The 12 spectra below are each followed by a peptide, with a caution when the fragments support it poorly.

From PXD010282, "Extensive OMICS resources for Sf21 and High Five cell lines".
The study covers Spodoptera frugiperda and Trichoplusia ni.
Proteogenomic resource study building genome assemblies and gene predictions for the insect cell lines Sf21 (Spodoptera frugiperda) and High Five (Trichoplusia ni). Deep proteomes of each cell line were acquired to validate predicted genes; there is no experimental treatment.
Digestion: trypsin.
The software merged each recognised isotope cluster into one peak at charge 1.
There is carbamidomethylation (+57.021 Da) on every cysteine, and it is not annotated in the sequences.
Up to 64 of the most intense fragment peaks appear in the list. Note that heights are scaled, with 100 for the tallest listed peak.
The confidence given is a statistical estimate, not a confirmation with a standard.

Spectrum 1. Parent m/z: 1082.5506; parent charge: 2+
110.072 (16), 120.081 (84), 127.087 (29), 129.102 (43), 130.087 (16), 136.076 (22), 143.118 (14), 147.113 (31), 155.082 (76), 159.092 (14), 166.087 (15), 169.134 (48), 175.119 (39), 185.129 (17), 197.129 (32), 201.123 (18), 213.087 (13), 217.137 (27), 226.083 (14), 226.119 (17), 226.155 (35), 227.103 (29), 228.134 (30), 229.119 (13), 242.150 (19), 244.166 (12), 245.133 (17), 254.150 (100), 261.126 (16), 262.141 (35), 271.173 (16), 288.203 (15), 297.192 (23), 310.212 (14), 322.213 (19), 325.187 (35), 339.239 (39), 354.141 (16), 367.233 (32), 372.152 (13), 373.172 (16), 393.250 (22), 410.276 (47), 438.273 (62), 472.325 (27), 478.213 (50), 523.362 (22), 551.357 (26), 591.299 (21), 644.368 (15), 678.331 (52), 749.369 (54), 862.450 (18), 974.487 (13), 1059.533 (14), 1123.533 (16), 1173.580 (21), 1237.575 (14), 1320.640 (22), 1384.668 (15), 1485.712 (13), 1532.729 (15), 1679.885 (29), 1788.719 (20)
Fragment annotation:
147.113	y_1 +K
262.141	y_2 +D
478.213	y_4 +SE
591.299	y_5 +L
678.331	y_6 +S
749.369	y_7 +A
862.450	y_8 +I
1123.533	y_10 +NM(+15.99)
1237.575	y_11 +N
155.082	b_2 +GP
254.150	b_3 +V
367.233	b_4 +L
438.273	b_5 +A
551.357	b_6 +L
129.102	y_1-H2O
130.087	y_1-NH3
373.172	y_3-H2O
1059.533	y_10-CH4SO
1173.580	y_11-CH4SO
1320.640	y_12-CH4SO
127.087	a_2
226.155	a_3
339.239	a_4
410.276	a_5
523.362	a_6
169.134	internal PV-CO
185.129	internal LA
197.129	internal PV
201.123	internal SL
242.150	internal LQ
261.126	internal M(+15.99)I
310.212	internal PVL
120.081	imm F
Matches:
#1 GPVLALQTFNNM(+15.99)IASLSEDK (99%)
Chemical formula: C94H154N24O32S | Error: -0.7 ppm | Matched intensity: 65% | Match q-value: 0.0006 | Measured neutral mass: 2163.087 Da | Order taken from the database: G1-P2, Q7-F9, N11-M12, S17-E18

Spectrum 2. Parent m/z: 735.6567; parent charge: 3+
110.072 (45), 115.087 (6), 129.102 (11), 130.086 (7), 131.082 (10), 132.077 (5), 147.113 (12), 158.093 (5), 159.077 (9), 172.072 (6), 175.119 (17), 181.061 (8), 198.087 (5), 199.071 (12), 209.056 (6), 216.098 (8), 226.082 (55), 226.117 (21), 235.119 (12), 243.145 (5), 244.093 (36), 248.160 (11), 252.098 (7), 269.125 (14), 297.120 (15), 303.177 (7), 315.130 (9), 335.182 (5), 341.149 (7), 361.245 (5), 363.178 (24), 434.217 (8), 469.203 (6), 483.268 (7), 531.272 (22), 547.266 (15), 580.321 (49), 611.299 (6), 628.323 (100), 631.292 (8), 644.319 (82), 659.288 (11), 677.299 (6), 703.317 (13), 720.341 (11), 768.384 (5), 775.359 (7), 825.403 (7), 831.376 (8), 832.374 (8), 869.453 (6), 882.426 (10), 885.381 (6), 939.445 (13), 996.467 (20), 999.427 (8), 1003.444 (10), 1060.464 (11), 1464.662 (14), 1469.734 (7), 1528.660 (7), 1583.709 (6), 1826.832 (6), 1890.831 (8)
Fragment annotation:
175.119	y_1 +R
303.177	y_2 +Q
434.217	y_3 +M
531.272	y_4 +P
628.323	y_5 +P
775.359	y_6 +M(+15.99)
832.374	y_7 +G
1003.444	y_10 +GGG
1060.464	y_11 +G
1528.660	y_15
1890.831	y_18 +PQH
244.093	b_2 +EN
315.130	b_3 +A
677.299	b_6 +PQH
158.093	y_1-NH3
611.299	y_5-NH3
768.384	y_7-CH4SO
825.403	y_8-CH4SO
882.426	y_9-CH4SO
939.445	y_10-CH4SO
996.467	y_11-CH4SO
1464.662	y_15-CH4SO
1826.832	y_18-CH4SO
226.082	b_2-H2O
297.120	b_3-H2O
659.288	b_6-H2O
885.381	b_8-H2O
999.427	b_9-H2O
216.098	a_2
172.072	internal GGG
226.117	internal PQ
235.119	internal HP
363.178	internal PQH
469.203	internal PENQ
703.317	internal PQHPEN
110.072	imm H
Matches:
#1 ENAPQHPENQGGGGGM(+15.99)PPMQR (98%)
Chemical formula: C88H137N31O32S2 | Error: -0.2 ppm | Matched intensity: 62% | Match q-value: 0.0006 | Species: Spodoptera frugiperda | Measured neutral mass: 2203.948 Da | Order taken from the database: E1-N2, P4-H6, P7-Q10

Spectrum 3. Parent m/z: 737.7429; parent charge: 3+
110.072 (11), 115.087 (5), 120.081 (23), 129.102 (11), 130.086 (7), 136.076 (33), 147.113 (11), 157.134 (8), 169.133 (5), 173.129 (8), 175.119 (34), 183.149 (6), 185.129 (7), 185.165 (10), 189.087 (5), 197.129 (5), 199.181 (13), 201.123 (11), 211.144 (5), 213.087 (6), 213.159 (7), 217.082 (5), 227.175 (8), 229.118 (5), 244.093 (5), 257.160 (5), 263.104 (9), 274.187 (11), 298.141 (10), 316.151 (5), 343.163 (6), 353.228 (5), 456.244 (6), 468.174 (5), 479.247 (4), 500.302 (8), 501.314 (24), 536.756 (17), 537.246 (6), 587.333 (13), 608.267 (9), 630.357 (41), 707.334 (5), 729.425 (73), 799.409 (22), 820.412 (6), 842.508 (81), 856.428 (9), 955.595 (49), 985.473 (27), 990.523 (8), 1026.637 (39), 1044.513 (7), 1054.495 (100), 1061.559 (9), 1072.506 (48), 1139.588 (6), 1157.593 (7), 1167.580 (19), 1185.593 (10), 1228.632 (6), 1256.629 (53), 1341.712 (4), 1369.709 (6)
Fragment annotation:
175.119	y_1 +R
274.187	y_2 +V
501.314	y_4 +NI
630.357	y_5 +E
729.425	y_6 +V
842.508	y_7 +I
955.595	y_8 +I
1026.637	y_9 +A
353.228	b_3 +RPV
500.302	b_4 +F
587.333	b_5 +S
799.409	b_7 +PD
856.428	b_8 +G
985.473	b_9 +E
1072.506	b_10 +S
536.756	b_10 2+
1185.593	b_11 +I
1256.629	b_12 +A
1369.709	b_13 +I
257.160	y_2-NH3
1054.495	b_10-H2O
1167.580	b_11-H2O
1044.513	a_10
1157.593	a_11
1228.632	a_12
1341.712	a_13
157.134	internal IA-CO
169.133	internal PV-CO
173.129	internal SI-CO
185.129	internal IA
185.165	internal IV-CO
189.087	internal ES-CO
197.129	internal PV
199.181	internal II-CO
201.123	internal SI
213.087	internal PD
213.159	internal IV
217.082	internal ES
227.175	internal II
229.118	internal VE
244.093	internal EN
343.163	internal VEN
456.244	internal IVEN
120.081	imm F
Matches:
#1 RPVFSPDGESIAIIVENIVR (50%)
#2 RPVFSPDGESLAIIVENIVR (50%)
The sequence fits with Ile and with Leu.
Measured neutral mass: 2210.207 Da

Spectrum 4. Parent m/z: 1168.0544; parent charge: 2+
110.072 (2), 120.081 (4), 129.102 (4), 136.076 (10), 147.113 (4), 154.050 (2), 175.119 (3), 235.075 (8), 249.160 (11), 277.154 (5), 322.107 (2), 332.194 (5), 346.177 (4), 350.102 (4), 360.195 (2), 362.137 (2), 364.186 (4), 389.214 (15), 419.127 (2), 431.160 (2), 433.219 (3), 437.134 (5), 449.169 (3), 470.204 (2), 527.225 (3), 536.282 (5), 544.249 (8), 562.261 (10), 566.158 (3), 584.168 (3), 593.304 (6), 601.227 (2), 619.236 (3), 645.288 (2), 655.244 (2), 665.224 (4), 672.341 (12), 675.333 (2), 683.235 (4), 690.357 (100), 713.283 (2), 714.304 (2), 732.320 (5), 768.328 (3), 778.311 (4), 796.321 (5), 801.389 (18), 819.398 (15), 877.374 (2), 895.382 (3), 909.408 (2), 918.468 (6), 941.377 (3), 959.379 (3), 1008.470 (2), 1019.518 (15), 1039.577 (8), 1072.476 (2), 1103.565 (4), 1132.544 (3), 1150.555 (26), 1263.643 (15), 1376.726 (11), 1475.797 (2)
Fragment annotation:
147.113	y_1 +K
332.194	y_3 +GQ
389.214	y_4 +G
536.282	y_5 +F
593.304	y_6 +G
690.357	y_7 +P
819.398	y_8 +E
918.468	y_9 +V
1019.518	y_10 +T
1150.555	y_11 +M
1263.643	y_12 +I
1376.726	y_13 +L
1475.797	y_14 +V
277.154	b_2 +YI
364.186	b_3 +S
713.283	b_6 +M(+15.99)SD
959.379	b_8 +M(+15.99)V
1072.476	b_9 +L
129.102	y_1-H2O
801.389	y_8-H2O
1132.544	y_11-H2O
346.177	b_3-H2O
796.321	b_7-CH4SO
895.382	b_8-CH4SO
941.377	b_8-H2O
1008.470	b_9-CH4SO
249.160	a_2
235.075	internal SM(+15.99)
322.107	internal SM(+15.99)S
350.102	internal M(+15.99)SD
360.195	internal M(+15.99)VL
362.137	internal DM(+15.99)V
437.134	internal SM(+15.99)SD
449.169	internal SDM(+15.99)V
544.249	internal PGFGGQ
120.081	imm F
136.076	imm Y
Matches:
#1 YISM(+15.99)SDM(+15.99)VLIMTVEPGFGGQK (99%)
Chemical formula: C102H163N23O33S3 | Error: -0.1 ppm | Matched intensity: 78% | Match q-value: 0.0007 | Measured neutral mass: 2334.094 Da | Order taken from the database: Y1-I2, M4-D6, G19-Q20

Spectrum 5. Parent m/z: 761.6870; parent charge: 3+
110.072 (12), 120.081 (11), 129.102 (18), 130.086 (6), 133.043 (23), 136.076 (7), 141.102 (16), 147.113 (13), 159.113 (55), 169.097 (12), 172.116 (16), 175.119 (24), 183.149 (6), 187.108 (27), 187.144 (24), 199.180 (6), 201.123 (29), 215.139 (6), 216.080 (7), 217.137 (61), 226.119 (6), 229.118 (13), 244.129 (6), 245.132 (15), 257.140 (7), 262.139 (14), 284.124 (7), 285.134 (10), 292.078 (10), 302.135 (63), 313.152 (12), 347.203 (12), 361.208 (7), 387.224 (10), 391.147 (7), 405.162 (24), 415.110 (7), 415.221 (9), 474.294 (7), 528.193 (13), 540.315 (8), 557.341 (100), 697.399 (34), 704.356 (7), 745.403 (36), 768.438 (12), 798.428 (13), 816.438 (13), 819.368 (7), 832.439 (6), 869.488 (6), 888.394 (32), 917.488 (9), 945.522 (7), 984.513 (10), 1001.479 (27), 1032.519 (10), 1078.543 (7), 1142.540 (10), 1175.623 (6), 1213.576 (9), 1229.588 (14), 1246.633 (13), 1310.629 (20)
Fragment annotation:
175.119	y_1 +R
347.203	y_3 +TA
557.341	y_5 +PL
745.403	y_7 +GM
816.438	y_8 +A
917.488	y_9 +T
1032.519	y_10 +D
245.132	b_2 +ML
405.162	b_3 +C
540.315	y_5-NH3
798.428	y_8-H2O
217.137	a_2
133.043	imm C(cam)
Matches:
#1 MLCM(+15.99)VDKDELDTAGMPLTAR (90%)
Chemical formula: C93H159N25O33S4 | Error: -1.0 ppm | Matched intensity: 33% | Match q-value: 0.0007 | Species: Spodoptera frugiperda | Measured neutral mass: 2282.039 Da | Order taken from the database: M1-L2, M4-L10, G14-M15, P16-L17, T18-A19

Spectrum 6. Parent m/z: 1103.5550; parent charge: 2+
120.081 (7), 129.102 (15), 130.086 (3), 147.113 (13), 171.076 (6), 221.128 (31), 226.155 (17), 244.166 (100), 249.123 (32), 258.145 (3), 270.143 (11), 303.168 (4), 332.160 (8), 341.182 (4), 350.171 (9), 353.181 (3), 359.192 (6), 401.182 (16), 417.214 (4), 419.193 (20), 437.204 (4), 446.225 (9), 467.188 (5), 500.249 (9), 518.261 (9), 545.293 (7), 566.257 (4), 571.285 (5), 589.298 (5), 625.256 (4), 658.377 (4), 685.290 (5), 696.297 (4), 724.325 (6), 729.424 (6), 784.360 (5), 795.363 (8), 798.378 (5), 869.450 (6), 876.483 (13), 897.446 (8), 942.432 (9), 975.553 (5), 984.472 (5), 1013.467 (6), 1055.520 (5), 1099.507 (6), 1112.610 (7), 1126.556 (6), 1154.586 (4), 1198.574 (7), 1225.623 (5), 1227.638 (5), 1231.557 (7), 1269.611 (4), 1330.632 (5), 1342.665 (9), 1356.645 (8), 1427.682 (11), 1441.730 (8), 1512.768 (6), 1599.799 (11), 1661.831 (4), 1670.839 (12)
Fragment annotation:
147.113	y_1 +K
244.166	y_2 +P
359.192	y_3 +D
446.225	y_4 +S
545.293	y_5 +V
658.377	y_6 +L
876.483	y_8 +FA
975.553	y_9 +V
1112.610	y_10 +H
1227.638	y_11 +D
1342.665	y_12 +D
1441.730	y_13 +V
1512.768	y_14 +A
1599.799	y_15 +S
1670.839	y_16 +A
249.123	b_2 +TF
350.171	b_3 +T
437.204	b_4 +S
1231.557	b_12
1330.632	b_13 +V
1661.831	b_16 +FAL
129.102	y_1-H2O
130.086	y_1-NH3
226.155	y_2-H2O
341.182	y_3-H2O
332.160	b_3-H2O
419.193	b_4-H2O
518.261	b_5-H2O
589.298	b_6-H2O
221.128	a_2
258.145	internal SVA
467.188	internal VDDH
120.081	imm F
Matches:
#1 TFTSVASAVDDHVFALVSDPK (99%)
Chemical formula: C99H152N24O33 | Error: +0.0 ppm | Matched intensity: 67% | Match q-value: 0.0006 | Measured neutral mass: 2205.095 Da | Order taken from the database: T1-F2, F14-A15

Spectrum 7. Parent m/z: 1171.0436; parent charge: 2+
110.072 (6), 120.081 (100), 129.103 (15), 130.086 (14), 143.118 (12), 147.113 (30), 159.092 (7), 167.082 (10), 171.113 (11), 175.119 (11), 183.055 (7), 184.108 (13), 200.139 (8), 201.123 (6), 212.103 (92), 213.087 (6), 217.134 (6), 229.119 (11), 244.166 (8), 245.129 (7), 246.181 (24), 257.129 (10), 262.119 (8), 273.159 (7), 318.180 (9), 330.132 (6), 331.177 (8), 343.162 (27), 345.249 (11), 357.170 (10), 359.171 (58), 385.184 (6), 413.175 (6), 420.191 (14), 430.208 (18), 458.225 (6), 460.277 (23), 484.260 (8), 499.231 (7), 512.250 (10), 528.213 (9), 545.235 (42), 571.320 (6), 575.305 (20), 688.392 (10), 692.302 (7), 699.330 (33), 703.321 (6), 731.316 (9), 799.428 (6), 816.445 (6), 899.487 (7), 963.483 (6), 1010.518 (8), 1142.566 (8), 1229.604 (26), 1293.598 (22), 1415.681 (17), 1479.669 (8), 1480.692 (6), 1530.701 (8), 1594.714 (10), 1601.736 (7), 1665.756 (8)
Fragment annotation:
147.113	y_1 +K
246.181	y_2 +V
345.249	y_3 +V
460.277	y_4 +D
575.305	y_5 +D
688.392	y_6 +L
816.445	y_7 +Q
963.483	y_8 +M(+15.99)
1293.598	y_11 +SDQ
1479.669	y_12 +W
1594.714	y_13 +D
1665.756	y_14 +A
171.113	b_2 +GL
318.180	b_3 +F
129.103	y_1-H2O
130.086	y_1-NH3
799.428	y_7-NH3
899.487	y_8-CH4SO
1142.566	y_10-CH4SO
1229.604	y_11-CH4SO
1415.681	y_12-CH4SO
1530.701	y_13-CH4SO
1601.736	y_14-CH4SO
512.250	b_5-NH3
143.118	a_2
330.132	internal DDV
359.171	internal FPN
430.208	internal PNFA
545.235	internal PNFAD
731.316	internal PNFADW
120.081	imm F
159.092	imm W
Matches:
#1 GLFPNFADWSDQM(+15.99)QLDDVVK (99%)
Chemical formula: C105H153N25O34S | Error: -0.3 ppm | Matched intensity: 60% | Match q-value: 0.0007 | Measured neutral mass: 2340.073 Da | Order taken from the database: G1-L2, P4-F6, S10-Q12

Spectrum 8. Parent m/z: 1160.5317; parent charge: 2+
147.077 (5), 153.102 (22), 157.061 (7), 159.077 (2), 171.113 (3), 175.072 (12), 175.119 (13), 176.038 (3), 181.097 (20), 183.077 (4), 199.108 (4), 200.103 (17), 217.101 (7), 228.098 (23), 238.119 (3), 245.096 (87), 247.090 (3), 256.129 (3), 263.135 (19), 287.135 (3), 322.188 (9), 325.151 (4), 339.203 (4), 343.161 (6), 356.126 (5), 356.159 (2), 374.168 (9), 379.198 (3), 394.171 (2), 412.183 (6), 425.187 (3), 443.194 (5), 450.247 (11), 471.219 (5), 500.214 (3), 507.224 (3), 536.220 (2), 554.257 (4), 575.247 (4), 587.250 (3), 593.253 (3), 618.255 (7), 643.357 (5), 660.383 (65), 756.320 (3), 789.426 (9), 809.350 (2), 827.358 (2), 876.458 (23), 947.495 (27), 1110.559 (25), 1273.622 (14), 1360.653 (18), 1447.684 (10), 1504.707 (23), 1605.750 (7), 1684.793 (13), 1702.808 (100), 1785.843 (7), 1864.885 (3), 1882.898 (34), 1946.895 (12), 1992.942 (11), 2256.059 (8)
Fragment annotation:
175.119	y_1 +R
322.188	y_2 +F
450.247	y_3 +Q
660.383	y_5 +PI
789.426	y_6 +E
876.458	y_7 +S
947.495	y_8 +A
1110.559	y_9 +Y
1273.622	y_10 +Y
1360.653	y_11 +S
1447.684	y_12 +S
1504.707	y_13 +G
1605.750	y_14 +T
1702.808	y_15 +P
1946.895	y_17 +PM(+15.99)
175.072	b_2 +SS
374.168	b_4 +AQ
471.219	b_5 +P
618.255	b_6 +M(+15.99)
643.357	y_5-NH3
1684.793	y_15-H2O
1785.843	y_16-CH4SO
1882.898	y_17-CH4SO
157.061	b_2-H2O
228.098	b_3-H2O
356.159	b_4-H2O
554.257	b_6-CH4SO
147.077	a_2
159.077	internal SA
171.113	internal PT-CO
181.097	internal PT-H2O
199.108	internal PT
200.103	internal AQ
217.101	internal PM(+15.99)-CO
238.119	internal PTG-H2O
245.096	internal PM(+15.99)
256.129	internal PTG
287.135	internal SAQ
339.203	internal PIQ
343.161	internal PTGS
443.194	internal PM(+15.99)PT
500.214	internal PM(+15.99)PTG
587.250	internal PM(+15.99)PTGS
593.253	internal PTGSSY
Matches:
#1 SSAQPM(+15.99)PTGSSYYASEPIQFR (99%)
Chemical formula: C101H150N26O35S | Error: +0.5 ppm | Matched intensity: 86% | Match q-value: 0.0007 | Species: Spodoptera frugiperda | Measured neutral mass: 2319.049 Da | Order taken from the database: A3-Q4, P17-I18

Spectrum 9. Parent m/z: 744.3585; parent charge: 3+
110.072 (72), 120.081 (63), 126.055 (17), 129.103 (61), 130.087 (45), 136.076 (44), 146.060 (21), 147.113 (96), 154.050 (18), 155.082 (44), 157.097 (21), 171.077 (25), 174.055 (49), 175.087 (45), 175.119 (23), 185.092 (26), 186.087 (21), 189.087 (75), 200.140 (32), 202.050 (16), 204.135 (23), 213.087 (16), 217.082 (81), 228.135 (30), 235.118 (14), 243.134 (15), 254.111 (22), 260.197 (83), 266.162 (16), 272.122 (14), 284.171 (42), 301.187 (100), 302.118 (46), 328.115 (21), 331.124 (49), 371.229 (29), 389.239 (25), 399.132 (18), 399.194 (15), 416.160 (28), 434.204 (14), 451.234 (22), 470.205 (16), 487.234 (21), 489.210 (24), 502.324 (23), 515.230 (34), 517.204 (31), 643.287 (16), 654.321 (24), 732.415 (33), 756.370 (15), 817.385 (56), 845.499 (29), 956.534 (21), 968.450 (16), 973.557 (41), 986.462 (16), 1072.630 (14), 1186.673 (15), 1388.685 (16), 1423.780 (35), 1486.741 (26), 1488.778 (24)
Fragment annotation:
147.113	y_1 +K
284.171	y_2 +H
399.194	y_3 +D
217.082	b_2 +SE
331.124	b_3 +N
129.103	y_1-H2O
130.087	y_1-NH3
266.162	y_2-H2O
189.087	a_2
110.072	imm H
Matches:
#1 SENLNAAQSLVQM(+15.99)SETIDHK (90%)
Chemical formula: C91H151N27O36S | Error: +0.0 ppm | Matched intensity: 27% | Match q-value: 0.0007 | Measured neutral mass: 2230.054 Da | Order taken from the database: S1-E2, L4-I17

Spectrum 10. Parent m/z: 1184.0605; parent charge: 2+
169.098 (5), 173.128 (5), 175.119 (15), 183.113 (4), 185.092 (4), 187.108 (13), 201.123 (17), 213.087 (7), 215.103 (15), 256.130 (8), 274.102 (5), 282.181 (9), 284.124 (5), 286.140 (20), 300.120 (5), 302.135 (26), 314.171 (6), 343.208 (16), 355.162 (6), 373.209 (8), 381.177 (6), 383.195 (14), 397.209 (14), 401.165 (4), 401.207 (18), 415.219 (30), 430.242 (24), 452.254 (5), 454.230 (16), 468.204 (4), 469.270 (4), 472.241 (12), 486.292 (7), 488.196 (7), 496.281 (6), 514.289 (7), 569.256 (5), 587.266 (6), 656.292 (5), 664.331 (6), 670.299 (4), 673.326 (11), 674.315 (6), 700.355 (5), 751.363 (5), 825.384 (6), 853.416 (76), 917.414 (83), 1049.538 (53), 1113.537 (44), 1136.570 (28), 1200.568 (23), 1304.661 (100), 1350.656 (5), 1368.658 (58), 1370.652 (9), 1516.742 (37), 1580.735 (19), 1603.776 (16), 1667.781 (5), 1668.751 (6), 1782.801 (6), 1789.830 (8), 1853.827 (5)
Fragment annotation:
175.119	y_1 +R
343.208	y_3 +PA
430.242	y_4 +S
673.326	y_7 +GGE
917.414	y_9 +PM(+15.99)
1113.537	y_11 +PV
1200.568	y_12 +S
1368.658	y_14 +PA
1580.735	y_16 +PD
1667.781	y_17 +S
1782.801	y_18 +D
1853.827	y_19 +A
201.123	b_2 +IS
415.219	b_4 +VD
514.289	b_5 +V
700.355	b_7 +AD
853.416	y_9-CH4SO
1049.538	y_11-CH4SO
1136.570	y_12-CH4SO
1304.661	y_14-CH4SO
1350.656	y_14-H2O
1516.742	y_16-CH4SO
1603.776	y_17-CH4SO
825.384	y_17-H2O 2+
1789.830	y_19-CH4SO
183.113	b_2-H2O
282.181	b_3-H2O
397.209	b_4-H2O
496.281	b_5-H2O
173.128	a_2
486.292	a_5
169.098	internal PA
185.092	internal SP
187.108	internal SV
213.087	internal PD
215.103	internal VD
256.130	internal PAS
274.102	internal ADS
284.124	internal DPA
286.140	internal DVA
300.120	internal DSP
302.135	internal SVD
314.171	internal VDV
381.177	internal PDPA
401.165	internal DVAD
452.254	internal PASPV
Matches:
#1 ISVDVADSPDPASPVPM(+15.99)GGESPAR (99%)
Chemical formula: C99H159N27O38S | Error: +0.2 ppm | Matched intensity: 86% | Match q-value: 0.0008 | Measured neutral mass: 2366.106 Da | Order taken from the database: I1-S2, V3-D4, P9-D10, P11-A12, P14-V15, P16-M17, G18-E20, P22-A23

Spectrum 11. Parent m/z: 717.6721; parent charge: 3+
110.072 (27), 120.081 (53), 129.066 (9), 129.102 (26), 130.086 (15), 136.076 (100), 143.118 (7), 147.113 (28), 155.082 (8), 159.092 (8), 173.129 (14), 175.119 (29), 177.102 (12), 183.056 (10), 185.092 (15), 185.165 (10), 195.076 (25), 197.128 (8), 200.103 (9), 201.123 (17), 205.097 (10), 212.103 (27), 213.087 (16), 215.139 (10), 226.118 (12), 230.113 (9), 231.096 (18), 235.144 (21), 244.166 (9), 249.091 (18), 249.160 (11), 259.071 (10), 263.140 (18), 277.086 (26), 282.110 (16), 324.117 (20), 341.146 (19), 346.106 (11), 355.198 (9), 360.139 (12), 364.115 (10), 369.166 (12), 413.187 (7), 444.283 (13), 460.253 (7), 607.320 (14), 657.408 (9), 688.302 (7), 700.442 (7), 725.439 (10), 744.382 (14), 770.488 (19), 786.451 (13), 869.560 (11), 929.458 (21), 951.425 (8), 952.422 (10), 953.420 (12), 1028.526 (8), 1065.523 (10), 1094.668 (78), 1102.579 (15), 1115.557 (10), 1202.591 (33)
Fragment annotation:
147.113	y_1 +K
460.253	y_4 +NQA
607.320	y_5 +F
744.382	y_6 +H
929.458	y_8 +NA
1028.526	y_9 +V
1115.557	y_10 +S
1202.591	y_11 +S
277.086	b_2 +M(+15.99)E
364.115	b_3 +S
129.102	y_1-H2O
130.086	y_1-NH3
201.123	y_2-NH3
213.087	b_2-CH4SO
346.106	b_3-H2O
249.091	a_2
360.139	internal TEE
110.072	imm H
120.081	imm F
Matches:
#1 M(+15.99)ESLTEELSSVNAHFNQAK (99%)
Chemical formula: C90H143N25O34S | Error: -0.2 ppm | Matched intensity: 34% | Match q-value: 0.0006 | Measured neutral mass: 2149.994 Da | Order taken from the database: M1-E2, L4-L8, N12-A13, N16-A18

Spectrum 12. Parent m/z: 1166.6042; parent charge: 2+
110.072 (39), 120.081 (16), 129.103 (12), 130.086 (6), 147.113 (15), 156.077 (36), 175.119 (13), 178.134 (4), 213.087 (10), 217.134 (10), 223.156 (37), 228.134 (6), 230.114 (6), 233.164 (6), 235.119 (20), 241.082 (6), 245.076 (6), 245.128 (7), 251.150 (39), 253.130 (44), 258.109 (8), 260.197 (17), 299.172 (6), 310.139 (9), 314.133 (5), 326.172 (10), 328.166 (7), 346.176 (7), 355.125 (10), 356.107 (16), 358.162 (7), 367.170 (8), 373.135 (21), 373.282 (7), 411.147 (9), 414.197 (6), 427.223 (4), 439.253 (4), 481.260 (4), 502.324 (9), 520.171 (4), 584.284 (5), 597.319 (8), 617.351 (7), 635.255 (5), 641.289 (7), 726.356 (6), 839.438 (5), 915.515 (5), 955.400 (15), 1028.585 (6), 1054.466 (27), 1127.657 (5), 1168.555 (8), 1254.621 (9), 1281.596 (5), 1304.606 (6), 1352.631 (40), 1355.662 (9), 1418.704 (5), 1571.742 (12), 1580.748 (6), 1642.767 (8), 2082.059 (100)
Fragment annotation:
147.113	y_1 +K
260.197	y_2 +I
373.282	y_3 +I
502.324	y_4 +E
617.351	y_5 +D
915.515	y_8 +NAI
2082.059	y_19
251.150	b_2 +HL
1304.606	b_12
129.103	y_1-H2O
130.086	y_1-NH3
223.156	a_2
299.172	internal INA
310.139	internal PPD
314.133	internal PDT
358.162	internal IDE
414.197	internal NAEV
110.072	imm H
Matches:
#1 HLPPDTTENAEVINAIDEIIK (90%)
Chemical formula: C102H166N26O36 | Error: -0.8 ppm | Matched intensity: 40% | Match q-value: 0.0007 | Measured neutral mass: 2331.194 Da | Order taken from the database: H1-L2, P3-V12, N14-I16